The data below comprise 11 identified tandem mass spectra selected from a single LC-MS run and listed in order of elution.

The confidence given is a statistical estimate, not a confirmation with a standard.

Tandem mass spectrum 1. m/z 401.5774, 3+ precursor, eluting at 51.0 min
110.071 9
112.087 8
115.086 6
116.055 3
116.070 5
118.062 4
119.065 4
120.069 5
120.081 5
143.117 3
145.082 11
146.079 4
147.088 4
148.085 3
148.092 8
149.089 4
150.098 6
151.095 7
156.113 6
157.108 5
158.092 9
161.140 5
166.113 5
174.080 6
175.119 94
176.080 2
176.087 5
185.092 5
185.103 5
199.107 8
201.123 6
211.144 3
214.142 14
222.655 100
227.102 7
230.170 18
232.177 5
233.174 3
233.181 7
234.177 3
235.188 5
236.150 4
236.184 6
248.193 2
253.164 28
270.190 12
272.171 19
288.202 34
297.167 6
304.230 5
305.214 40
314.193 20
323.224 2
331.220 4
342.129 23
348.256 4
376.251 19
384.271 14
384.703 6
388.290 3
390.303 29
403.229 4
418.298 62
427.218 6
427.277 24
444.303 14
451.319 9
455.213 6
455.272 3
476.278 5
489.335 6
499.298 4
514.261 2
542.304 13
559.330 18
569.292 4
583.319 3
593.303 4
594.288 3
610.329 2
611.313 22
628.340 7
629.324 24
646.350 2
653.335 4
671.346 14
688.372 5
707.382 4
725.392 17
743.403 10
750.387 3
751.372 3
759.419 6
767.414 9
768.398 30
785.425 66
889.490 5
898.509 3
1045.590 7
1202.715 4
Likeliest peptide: [TMTpro]-LPEDIRR
P(correct): 99%
Chemical formula: C46[13C]7H92N14[15N]2O15 | Error: +0.0 ppm
Peaks accounted for: y1 175.12 | y2 331.22 | y2^2 166.11 | y3 444.30 | y3^2 222.66 | y4 559.33 | y5 688.37 | y6 785.43 | b1 418.30 | b4 759.42 | y1-H2O 157.11 | y1-NH3 158.09 | y2-NH3 314.19 | y3-NH3 427.28 | y3-NH3^2 214.14 | y4-NH3 542.30 | y5-NH3 671.35 | y6-H2O 767.41 | y6-NH3 768.40 | y6-NH3^2 384.70 | a1 390.30 | precursor 1202.72 | PE-CO internal 199.11 | PE internal 227.10 | IR internal 270.19 | PED internal 342.13 | PEDI internal 455.21 | EDIR internal 514.26 | PEDIR internal 611.31 | immonium R-NH3 112.09 | cleaved tag 305.21

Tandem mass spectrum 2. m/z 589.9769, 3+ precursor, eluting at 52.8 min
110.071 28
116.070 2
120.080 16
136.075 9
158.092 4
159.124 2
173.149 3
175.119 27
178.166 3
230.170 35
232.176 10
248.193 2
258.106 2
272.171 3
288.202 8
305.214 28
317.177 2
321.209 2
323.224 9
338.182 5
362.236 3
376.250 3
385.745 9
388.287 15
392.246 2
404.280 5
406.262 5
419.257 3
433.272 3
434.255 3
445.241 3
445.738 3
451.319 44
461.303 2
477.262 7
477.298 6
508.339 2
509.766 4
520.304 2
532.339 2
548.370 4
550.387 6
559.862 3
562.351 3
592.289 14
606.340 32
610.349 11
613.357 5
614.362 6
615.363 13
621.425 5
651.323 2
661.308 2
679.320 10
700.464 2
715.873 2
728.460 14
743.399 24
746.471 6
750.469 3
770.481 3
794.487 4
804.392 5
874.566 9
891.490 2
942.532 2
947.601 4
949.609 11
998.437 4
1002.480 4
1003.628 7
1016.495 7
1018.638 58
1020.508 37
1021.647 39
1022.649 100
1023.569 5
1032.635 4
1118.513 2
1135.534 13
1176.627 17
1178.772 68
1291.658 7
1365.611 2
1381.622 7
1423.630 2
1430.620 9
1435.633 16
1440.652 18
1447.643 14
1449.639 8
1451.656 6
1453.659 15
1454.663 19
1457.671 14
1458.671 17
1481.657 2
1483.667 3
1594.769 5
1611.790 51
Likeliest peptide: [TMTpro]-GDDSFGDK[TMTpro]YR
P(correct): 90%
Chemical formula: C65[13C]14H120N16[15N]4O25 | Error: +0.2 ppm
Peaks accounted for: y1 175.12 | y2 338.18 | y3 770.48 | y3^2 385.75 | y5 942.53 | y7 1176.63 | y8 1291.66 | b1 362.24 | b2 477.26 | b3 592.29 | b4 679.32 | b7 998.44 | b8^2 715.87 | y1-NH3 158.09 | y4-H2O^2 434.26 | b4-H2O 661.31 | a4 651.32 | immonium F 120.08 | immonium Y 136.08 | cleaved tag 305.21
Probably co-isolated: [TMTpro]-TAEHFQEAVK[TMTpro] [z=3] - y1 451.32 | b2 477.30 | y2 550.39 | b3 606.34 | y3 621.43 | b4 743.40 | y4 750.47

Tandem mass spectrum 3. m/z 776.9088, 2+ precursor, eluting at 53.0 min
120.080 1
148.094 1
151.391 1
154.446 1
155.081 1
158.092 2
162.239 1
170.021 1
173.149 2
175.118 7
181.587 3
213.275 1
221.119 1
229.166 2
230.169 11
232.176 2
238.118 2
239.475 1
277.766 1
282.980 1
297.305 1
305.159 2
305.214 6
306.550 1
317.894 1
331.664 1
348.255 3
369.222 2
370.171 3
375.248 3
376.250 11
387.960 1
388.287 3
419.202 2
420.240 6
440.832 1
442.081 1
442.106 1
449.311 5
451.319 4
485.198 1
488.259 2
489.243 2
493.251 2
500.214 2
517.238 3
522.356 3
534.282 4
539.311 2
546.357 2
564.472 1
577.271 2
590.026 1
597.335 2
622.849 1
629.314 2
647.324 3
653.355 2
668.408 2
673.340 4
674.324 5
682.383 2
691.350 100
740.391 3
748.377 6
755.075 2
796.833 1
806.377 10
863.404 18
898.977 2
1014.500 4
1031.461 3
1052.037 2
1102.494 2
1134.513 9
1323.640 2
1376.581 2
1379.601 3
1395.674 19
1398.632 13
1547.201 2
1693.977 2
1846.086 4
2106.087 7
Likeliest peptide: [TMTpro]-AYGGSMC[Carbamidomethyl]AK[TMTpro]
P(correct): 90%
Chemical formula: C54[13C]14H111N13[15N]4O19S2 | Error: -0.3 ppm
Peaks accounted for: y1 451.32 | y2 522.36 | y3 682.38 | y7 1014.50 | b1 376.25 | b2 539.31 | b4 653.36 | b5 740.39 | b7 1031.46 | b8 1102.49 | a1 348.26 | cleaved tag 305.21

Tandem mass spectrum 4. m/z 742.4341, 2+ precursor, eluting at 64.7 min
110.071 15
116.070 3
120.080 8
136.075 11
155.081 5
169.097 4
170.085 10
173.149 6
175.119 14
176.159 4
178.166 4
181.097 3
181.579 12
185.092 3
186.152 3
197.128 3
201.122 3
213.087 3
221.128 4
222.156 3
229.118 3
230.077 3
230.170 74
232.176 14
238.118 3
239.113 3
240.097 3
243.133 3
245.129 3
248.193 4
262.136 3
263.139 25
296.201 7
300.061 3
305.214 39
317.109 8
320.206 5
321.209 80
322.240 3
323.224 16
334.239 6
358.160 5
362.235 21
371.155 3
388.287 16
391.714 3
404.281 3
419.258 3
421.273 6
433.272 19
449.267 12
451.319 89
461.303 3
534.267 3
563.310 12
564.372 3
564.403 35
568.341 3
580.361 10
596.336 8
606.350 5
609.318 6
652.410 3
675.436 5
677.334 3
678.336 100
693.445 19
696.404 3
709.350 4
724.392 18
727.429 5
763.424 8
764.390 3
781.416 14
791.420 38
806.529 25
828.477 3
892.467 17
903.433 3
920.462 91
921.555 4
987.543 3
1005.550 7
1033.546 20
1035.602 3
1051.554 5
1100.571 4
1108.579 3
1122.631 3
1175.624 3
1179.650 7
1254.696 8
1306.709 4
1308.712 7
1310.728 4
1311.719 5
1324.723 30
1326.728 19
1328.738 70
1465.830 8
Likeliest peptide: [TMTpro]-GSNDLEIK[TMTpro]
P(correct): 99%
Chemical formula: C52[13C]14H112N12[15N]4O21 | Error: -0.2 ppm
Peaks accounted for: y1 451.32 | y2 564.40 | y3 693.45 | y4 806.53 | y5 921.56 | y6 1035.60 | y7 1122.63 | b1 362.24 | b2 449.27 | b3 563.31 | b4 678.34 | b5 791.42 | b6 920.46 | b7 1033.55 | y3-H2O 675.44 | b6-NH3 903.43 | a1 334.24 | a2 421.27 | a5 763.42 | a6 892.47 | a7 1005.55 | SND internal 317.11 | DLE internal 358.16 | cleaved tag 305.21
Probably co-isolated: [TMTpro]-QYQGPTGDSSATFEK[TMTpro] [z=3] - y2 580.36 | b2 596.34 | b3 724.39 | y3 727.43 | b4 781.42 | y4 828.48

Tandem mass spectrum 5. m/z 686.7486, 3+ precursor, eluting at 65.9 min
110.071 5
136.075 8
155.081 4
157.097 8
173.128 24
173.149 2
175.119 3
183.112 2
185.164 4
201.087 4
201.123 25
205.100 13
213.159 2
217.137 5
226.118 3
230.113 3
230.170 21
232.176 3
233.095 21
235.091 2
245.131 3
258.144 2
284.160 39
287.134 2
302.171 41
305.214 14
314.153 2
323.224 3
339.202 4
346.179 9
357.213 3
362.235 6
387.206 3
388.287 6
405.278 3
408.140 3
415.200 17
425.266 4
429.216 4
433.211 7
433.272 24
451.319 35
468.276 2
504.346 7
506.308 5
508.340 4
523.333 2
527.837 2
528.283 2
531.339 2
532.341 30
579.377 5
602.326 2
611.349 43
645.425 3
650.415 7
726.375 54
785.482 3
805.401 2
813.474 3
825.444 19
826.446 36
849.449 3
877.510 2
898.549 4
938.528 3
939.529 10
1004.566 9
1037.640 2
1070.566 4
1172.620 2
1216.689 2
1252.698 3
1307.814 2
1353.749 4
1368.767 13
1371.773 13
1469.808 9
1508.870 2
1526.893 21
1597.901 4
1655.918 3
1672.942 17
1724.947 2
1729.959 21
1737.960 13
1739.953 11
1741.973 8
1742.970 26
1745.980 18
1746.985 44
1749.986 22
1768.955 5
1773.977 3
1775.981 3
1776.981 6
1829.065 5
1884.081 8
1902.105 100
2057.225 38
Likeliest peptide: [TMTpro]-GAVPGVLRPQEAAGK[TMTpro]
P(correct): 90%
Chemical formula: C79[13C]14H158N22[15N]4O25 | Error: -0.1 ppm
Peaks accounted for: y1 451.32 | y2 508.34 | y3 579.38 | y4 650.42 | y7 1004.57 | y12 1526.89 | b1 362.24 | b2 433.27 | b3 532.34 | b6 785.48 | b8^2 527.84 | y12-H2O 1508.87 | b8-NH3 1037.64 | a2 405.28 | a3 504.35 | cleaved tag 305.21

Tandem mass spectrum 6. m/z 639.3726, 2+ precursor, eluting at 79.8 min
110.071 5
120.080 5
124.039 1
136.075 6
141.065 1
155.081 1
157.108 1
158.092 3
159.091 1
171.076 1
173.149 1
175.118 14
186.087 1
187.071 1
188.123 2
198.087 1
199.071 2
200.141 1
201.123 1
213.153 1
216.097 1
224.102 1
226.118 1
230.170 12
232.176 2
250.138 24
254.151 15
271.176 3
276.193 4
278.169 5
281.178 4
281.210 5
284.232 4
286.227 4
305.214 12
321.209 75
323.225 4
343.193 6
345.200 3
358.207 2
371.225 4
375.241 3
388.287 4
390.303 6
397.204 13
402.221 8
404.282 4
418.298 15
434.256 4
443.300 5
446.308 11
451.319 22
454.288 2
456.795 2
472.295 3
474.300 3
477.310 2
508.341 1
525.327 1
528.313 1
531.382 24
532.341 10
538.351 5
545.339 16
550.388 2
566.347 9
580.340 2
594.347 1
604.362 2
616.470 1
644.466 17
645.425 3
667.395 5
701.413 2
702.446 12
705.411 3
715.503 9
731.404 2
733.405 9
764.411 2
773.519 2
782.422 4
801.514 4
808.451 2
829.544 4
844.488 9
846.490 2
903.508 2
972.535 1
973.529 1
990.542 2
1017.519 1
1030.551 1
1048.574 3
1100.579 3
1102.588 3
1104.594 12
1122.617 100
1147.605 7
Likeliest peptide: [TMTpro]-ELGELGSLR
P(correct): 90%
Chemical formula: C49[13C]7H97N13[15N]2O18 | Error: -0.4 ppm
Peaks accounted for: y1 175.12 | y5 545.34 | y7 731.40 | y8 844.49 | b1 434.26 | b3 604.36 | b4 733.41 | b5 846.49 | b6 903.51 | b7 990.54 | y1-H2O 157.11 | y1-NH3 158.09 | y2-NH3 271.18 | y3-NH3 358.21 | y5-NH3 528.31 | b7-H2O 972.54 | a4 705.41 | cleaved tag 305.21
Probably co-isolated: [TMTpro]-ILIANTGM[Oxidation]DTDK[TMTpro] [z=3] - y1 451.32 | b2 531.38 | y2 566.35 | b3 644.47 | y3 667.40 | b4 715.50 | y4 782.42 | b5 829.54

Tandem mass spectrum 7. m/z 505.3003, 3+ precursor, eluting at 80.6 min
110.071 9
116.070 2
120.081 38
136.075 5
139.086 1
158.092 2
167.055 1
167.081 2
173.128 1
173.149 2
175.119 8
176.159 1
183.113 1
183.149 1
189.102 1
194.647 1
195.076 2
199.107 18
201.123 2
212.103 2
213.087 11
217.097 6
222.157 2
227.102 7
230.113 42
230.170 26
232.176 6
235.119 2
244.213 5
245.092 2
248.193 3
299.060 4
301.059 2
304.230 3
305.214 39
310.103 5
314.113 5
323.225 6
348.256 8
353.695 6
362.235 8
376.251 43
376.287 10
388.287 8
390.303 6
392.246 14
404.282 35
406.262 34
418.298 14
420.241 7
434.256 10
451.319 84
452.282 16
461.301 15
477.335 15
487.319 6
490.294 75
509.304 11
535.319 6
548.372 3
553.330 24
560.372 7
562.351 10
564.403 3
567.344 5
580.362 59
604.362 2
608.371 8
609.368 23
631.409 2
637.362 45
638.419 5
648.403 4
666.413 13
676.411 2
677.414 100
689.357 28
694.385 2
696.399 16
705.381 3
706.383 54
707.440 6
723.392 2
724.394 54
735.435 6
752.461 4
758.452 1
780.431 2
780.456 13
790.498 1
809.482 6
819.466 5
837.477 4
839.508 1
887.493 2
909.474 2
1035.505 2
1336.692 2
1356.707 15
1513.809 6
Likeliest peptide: [TMTpro]-ANFSLPEK[TMTpro]
P(correct): 99%
Chemical formula: C57[13C]14H114N12[15N]4O19 | Error: -0.4 ppm
Peaks accounted for: y1 451.32 | y2 580.36 | y3 677.41 | y4 790.50 | b1 376.25 | b2 490.29 | b3 637.36 | b4 724.39 | b5 837.48 | y2-H2O 562.35 | b4-H2O 706.38 | b5-H2O 819.47 | a1 348.26 | a3 609.37 | a4 696.40 | a5 809.48 | SL-CO internal 173.13 | SL-H2O internal 183.11 | PE-CO internal 199.11 | SL internal 201.12 | PE internal 227.10 | immonium F 120.08 | cleaved tag 305.21

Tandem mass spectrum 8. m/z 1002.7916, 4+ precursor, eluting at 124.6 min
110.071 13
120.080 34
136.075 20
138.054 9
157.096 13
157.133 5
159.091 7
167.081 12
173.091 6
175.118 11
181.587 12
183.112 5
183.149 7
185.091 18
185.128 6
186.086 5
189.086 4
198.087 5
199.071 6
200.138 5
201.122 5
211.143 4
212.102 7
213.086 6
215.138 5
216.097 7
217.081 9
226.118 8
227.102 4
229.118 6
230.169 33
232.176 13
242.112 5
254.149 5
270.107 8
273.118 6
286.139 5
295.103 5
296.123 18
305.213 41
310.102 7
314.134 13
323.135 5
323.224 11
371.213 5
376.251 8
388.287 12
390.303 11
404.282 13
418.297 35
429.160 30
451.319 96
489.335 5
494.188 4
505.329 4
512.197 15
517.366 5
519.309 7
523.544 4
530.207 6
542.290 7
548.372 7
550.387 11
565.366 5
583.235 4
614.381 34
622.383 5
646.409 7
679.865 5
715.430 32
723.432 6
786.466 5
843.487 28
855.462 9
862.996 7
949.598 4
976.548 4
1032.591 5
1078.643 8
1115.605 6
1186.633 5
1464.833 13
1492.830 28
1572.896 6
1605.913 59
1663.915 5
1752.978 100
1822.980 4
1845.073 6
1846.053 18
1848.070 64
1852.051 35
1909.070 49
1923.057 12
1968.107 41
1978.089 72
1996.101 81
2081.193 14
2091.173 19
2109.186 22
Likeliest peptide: [TMTpro]-LFGTLLEREELFVGSLPSEDTALAGSQGATYK[TMTpro]
P(correct): 99%
Chemical formula: C168[13C]14H289N39[15N]4O57 | Error: -0.4 ppm
Peaks accounted for: y1 451.32 | y2 614.38 | y3 715.43 | y4 786.47 | y5 843.49 | y8 1115.61 | y9 1186.63 | b1 418.30 | b2 565.37 | b3 622.38 | b4 723.43 | b6 949.60 | b7 1078.64 | b10 1492.83 | b11 1605.91 | b12 1752.98 | b13 1852.05 | b14 1909.07 | b15 1996.10 | b16 2109.19 | b15-H2O 1978.09 | b16-H2O 2091.17 | a1 390.30 | a10 1464.83 | a15 1968.11 | a16 2081.19 | VG internal 157.10 | AL-CO internal 157.13 | PS-H2O internal 167.08 | TA internal 173.09 | SL-H2O internal 183.11 | LP-CO internal 183.15 | PS internal 185.09 | AL internal 185.13 | QG internal 186.09 | SE-CO internal 189.09 | SQ-H2O internal 198.09 | SE-H2O internal 199.07 | SL internal 201.12 | LP internal 211.14 | TL internal 215.14 | SQ internal 216.10 | SE internal 217.08 | GSQ internal 273.12 | PSE-H2O internal 296.12 | PSE internal 314.13 | PSED internal 429.16 | PSEDT internal 530.21 | immonium F 120.08 | immonium Y 136.08 | cleaved tag 305.21

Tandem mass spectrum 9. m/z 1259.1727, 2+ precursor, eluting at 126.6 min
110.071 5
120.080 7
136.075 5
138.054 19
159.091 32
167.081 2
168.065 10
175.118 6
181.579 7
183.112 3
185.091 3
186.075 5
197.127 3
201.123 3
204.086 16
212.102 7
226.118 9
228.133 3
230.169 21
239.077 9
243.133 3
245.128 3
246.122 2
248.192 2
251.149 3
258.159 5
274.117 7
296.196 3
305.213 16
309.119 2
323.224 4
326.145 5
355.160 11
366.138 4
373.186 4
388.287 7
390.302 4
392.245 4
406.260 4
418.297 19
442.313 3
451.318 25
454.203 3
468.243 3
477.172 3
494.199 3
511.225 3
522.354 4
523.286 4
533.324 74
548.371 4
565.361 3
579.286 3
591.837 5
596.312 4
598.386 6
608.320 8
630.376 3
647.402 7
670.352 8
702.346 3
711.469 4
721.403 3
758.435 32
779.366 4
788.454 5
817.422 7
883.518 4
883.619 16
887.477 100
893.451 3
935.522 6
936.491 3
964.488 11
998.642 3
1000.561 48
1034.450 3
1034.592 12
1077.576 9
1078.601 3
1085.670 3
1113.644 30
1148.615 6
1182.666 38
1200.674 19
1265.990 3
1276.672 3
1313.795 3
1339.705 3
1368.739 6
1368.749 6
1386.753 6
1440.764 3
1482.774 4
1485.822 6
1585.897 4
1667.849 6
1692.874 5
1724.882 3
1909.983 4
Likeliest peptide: [TMTpro]-SMFFFLAQTEQGDIFK[TMTpro]
P(correct): 90%
Chemical formula: C106[13C]14H179N21[15N]4O31S | Error: +1.5 ppm
Peaks accounted for: y1 451.32 | y2 598.39 | y3 711.47 | y5 883.52 | y10 1440.76 | b1 392.25 | b2 523.29 | b3 670.35 | b4 817.42 | b5 964.49 | b6 1077.58 | b7 1148.62 | b8 1276.67 | a5 936.49 | immonium F 120.08 | cleaved tag 305.21
Probably co-isolated: [TMTpro]-LDPQELLSWVVPNNQGIAQEEALHLIDEM[Oxidation]DLNSDK[TMTpro]K[TMTpro] [z=4] - b2 533.32 | b3 630.38 | b4 758.44 | y2 883.62 | b5 887.48 | y3 998.64 | b6 1000.56 | y4 1085.67 | b7 1113.64 | b8 1200.67 | b9 1386.75 | b10 1485.82

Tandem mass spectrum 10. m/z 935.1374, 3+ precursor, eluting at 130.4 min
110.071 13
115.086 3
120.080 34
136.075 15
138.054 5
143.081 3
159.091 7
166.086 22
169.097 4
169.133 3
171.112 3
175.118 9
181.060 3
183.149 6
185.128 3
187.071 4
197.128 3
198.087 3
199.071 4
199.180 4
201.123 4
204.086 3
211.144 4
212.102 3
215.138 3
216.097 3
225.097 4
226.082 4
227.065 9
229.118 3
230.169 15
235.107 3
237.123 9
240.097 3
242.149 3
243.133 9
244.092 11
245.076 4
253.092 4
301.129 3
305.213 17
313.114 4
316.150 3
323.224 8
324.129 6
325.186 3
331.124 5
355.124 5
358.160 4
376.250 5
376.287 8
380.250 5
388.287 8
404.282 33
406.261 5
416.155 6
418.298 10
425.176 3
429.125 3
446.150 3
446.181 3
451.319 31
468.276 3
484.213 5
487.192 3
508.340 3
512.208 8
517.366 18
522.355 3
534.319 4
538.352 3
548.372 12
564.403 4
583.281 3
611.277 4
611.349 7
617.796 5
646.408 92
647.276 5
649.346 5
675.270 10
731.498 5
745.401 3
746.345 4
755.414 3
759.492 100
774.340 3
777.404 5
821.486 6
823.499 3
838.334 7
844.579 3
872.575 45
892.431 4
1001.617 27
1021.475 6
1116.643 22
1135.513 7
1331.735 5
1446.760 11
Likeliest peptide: [TMTpro]-VLELLEDQSDIVSTADHYYAAF
P(correct): 99%
Chemical formula: C121[13C]7H192N26[15N]2O42 | Error: -0.7 ppm
Peaks accounted for: y1 166.09 | y2 237.12 | b1 404.28 | b2 517.37 | b3 646.41 | b4 759.49 | b5 872.58 | b6 1001.62 | b7 1116.64 | b9 1331.74 | b10 1446.76 | y20-NH3^2 1135.51 | a1 376.29 | a4 731.50 | a5 844.58 | AA-CO internal 115.09 | AA internal 143.08 | AD internal 187.07 | QS-H2O internal 198.09 | DI-CO internal 201.12 | LE-CO internal 215.14 | QS internal 216.10 | DH-CO internal 225.10 | ED-H2O internal 227.07 | DI internal 229.12 | YA internal 235.11 | LE internal 243.13 | DQ internal 244.09 | ED internal 245.08 | DH internal 253.09 | HY internal 301.13 | DQS-H2O internal 313.11 | SDI internal 316.15 | ADH internal 324.13 | DQS internal 331.12 | LED internal 358.16 | DHY internal 416.16 | TADH internal 425.18 | DQSD internal 446.15 | ADHY internal 487.19 | immonium H 110.07 | immonium F 120.08 | immonium Y 136.08 | cleaved tag 305.21

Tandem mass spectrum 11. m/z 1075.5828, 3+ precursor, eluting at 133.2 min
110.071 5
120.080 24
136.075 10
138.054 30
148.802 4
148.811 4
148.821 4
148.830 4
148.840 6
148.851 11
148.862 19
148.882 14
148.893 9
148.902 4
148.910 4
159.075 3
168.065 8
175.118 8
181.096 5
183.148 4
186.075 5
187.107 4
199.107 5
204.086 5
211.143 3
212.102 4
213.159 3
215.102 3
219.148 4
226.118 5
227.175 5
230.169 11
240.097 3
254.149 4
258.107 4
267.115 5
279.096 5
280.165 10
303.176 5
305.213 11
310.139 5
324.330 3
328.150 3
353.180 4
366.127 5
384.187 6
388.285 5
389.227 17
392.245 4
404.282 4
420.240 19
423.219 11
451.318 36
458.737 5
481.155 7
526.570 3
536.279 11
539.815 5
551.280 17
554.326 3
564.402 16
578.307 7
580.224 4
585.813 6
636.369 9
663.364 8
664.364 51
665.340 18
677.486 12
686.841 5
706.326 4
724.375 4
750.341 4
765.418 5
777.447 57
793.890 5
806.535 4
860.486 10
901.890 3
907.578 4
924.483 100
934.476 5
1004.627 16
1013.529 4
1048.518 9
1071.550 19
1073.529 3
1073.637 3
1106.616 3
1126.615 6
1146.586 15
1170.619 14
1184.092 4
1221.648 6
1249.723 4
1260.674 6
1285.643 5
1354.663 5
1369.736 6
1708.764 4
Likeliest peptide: [TMTpro]-DMIIM[Oxidation]FVDSYDVILASSPTELLK[TMTpro]
P(correct): 99%
Chemical formula: C134[13C]14H240N26[15N]4O44S2 | Error: +0.3 ppm
Peaks accounted for: y1 451.32 | y2 564.40 | y3 677.49 | y4 806.54 | y5 907.58 | y6 1004.63 | y9 1249.72 | b1 420.24 | b2 551.28 | b3 664.36 | b4 777.45 | b5 924.48 | b6 1071.55 | b7 1170.62 | b8 1285.64 | b5-CH4SO 860.49 | b7-CH4SO 1106.62 | b8-CH4SO 1221.65 | b9-H2O 1354.66 | a1 392.25 | a3 636.37 | AS internal 159.08 | PT-H2O internal 181.10 | VD-CO internal 187.11 | PT internal 199.11 | VI internal 213.16 | VD internal 215.10 | II internal 227.18 | YD internal 279.10 | PTE-H2O internal 310.14 | PTE internal 328.15 | DSY internal 366.13 | DSYD internal 481.16 | immonium F 120.08 | immonium Y 136.08 | cleaved tag 305.21

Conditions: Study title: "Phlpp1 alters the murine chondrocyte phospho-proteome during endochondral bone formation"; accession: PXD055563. The sample under study is from Mus musculus. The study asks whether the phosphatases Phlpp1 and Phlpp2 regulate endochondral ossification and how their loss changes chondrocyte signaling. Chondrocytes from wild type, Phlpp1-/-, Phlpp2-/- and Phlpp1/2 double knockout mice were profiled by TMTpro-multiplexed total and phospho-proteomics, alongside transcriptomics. Proteins were subjected to digestion with trypsin. Measured on Orbitrap Fusion Lumos.